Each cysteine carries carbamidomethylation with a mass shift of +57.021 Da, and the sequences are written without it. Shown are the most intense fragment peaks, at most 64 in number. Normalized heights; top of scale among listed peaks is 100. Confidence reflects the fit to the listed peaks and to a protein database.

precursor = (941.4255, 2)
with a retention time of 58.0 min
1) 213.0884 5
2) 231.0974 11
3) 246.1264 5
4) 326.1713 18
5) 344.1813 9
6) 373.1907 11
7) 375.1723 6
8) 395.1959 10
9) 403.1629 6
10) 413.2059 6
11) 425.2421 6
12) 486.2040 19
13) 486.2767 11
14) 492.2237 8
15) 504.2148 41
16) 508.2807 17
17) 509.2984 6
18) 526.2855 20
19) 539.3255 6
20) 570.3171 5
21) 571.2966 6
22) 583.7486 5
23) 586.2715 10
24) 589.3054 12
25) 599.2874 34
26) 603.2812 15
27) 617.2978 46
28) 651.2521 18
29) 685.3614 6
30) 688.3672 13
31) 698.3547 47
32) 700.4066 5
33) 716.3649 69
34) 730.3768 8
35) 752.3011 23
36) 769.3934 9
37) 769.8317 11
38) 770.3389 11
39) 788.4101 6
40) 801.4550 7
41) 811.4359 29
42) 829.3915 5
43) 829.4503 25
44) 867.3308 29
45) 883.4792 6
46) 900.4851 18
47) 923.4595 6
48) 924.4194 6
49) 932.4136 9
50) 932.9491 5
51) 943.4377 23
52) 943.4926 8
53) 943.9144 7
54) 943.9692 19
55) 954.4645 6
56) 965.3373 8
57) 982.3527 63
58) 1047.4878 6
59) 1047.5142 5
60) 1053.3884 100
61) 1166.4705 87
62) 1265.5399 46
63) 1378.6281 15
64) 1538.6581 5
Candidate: ETICIVLADDSCSNER
Reliability: moderate
Runners-up: ETICIVLADESCSNDR (very weak)
Precursor neutral mass: 1880.836 Da
Explained peaks, assuming the first:
213.0884  b(2)-H2O
231.0974  b(2)
326.1713  b(3)-H2O
344.1813  b(3)
373.1907  int. CIV
375.1723  int. TIC
486.2040  b(4)-H2O
486.2767  int. ICIV
504.2148  b(4)
589.3054  a(5)
599.2874  b(5)-H2O
617.2978  b(5)
688.3672  a(6)
698.3547  b(6)-H2O
716.3649  b(6)
752.3011  y(6)
769.8317  y(13)++
770.3389  y(13)++ M+1
801.4550  a(7)
811.4359  b(7)-H2O
829.4503  b(7)
867.3308  y(7)
900.4851  b(8)
932.4136  parent-H2O++
965.3373  y(8)-NH3
982.3527  y(8)
1053.3884  y(9)
1166.4705  y(10)
1265.5399  y(11)
1378.6281  y(12)
1538.6581  y(13)

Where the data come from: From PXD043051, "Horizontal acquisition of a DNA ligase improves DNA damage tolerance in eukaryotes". Derived from Adineta vaga. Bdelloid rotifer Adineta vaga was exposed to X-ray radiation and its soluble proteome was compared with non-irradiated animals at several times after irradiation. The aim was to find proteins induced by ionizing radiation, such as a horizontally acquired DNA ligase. Sample conditions: material: whole animal soluble protein extract. Peptides were generated by digestion with trypsin. MS/MS acquired on timsTOF Pro.